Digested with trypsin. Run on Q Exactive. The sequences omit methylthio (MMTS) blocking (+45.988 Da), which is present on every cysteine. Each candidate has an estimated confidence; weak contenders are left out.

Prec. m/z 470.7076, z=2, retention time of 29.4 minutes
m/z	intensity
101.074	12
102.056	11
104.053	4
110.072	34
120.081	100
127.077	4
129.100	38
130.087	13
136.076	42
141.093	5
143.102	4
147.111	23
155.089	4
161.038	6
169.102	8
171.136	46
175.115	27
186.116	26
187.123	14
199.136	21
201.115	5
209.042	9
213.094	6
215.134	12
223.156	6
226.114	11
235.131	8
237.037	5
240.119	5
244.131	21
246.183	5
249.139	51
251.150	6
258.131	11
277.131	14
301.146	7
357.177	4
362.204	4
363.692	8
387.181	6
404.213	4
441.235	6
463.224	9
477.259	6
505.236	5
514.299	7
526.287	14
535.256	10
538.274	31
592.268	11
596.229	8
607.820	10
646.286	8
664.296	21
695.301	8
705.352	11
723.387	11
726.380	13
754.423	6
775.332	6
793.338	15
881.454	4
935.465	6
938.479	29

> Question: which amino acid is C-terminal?
Lysine, symbol K.

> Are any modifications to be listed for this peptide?
No, none.

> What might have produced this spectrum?
FEEMQEK
Assignment confidence: 99%

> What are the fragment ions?
Imm-F = 120.081, y1-H2O = 129.100, y1 = 147.111, y5 = 664.296, y6 = 793.338, y1-NH3 = 130.087, y4 = 535.256, y5-H2O = 646.286, y6-H2O = 775.332, y3 = 404.213, Imm-M = 104.053

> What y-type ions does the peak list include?
y1, y3, y4, y5 and y6.

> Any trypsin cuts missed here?
There are none.

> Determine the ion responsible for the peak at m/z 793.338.
The m/z 793.338 peak is y6, meaning the last 6 residues (EEMQEK), charge 1+.